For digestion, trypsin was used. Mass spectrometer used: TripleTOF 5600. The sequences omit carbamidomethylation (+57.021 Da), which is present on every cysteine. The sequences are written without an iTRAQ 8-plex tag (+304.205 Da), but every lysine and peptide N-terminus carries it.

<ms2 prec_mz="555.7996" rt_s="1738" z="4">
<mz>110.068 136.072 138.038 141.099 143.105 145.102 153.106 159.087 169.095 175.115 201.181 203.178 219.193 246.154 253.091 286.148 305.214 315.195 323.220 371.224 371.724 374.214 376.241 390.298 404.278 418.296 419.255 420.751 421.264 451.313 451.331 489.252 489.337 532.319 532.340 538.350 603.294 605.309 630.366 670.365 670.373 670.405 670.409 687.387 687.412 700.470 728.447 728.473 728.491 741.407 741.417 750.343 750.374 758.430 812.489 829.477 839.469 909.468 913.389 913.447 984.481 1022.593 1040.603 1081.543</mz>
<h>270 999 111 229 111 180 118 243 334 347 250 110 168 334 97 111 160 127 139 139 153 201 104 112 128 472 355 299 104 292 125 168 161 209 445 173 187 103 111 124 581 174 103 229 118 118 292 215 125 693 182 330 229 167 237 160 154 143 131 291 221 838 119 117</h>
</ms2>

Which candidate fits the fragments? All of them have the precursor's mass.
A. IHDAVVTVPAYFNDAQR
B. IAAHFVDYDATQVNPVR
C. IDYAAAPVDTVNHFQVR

Answer: A, IHDAVVTVPAYFNDAQR.

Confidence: confident, 99%
Labelled peaks: 1022.59 [b7-H2O], 670.37 [b3], 418.30 [b1], 750.34 [y6], 420.75 [b5^2], 374.21 [y3], 603.29 [y5], 741.42 [b4], 305.21 [whole tag], 1040.60 [b7], 390.30 [a1], 286.15 [y2-NH3]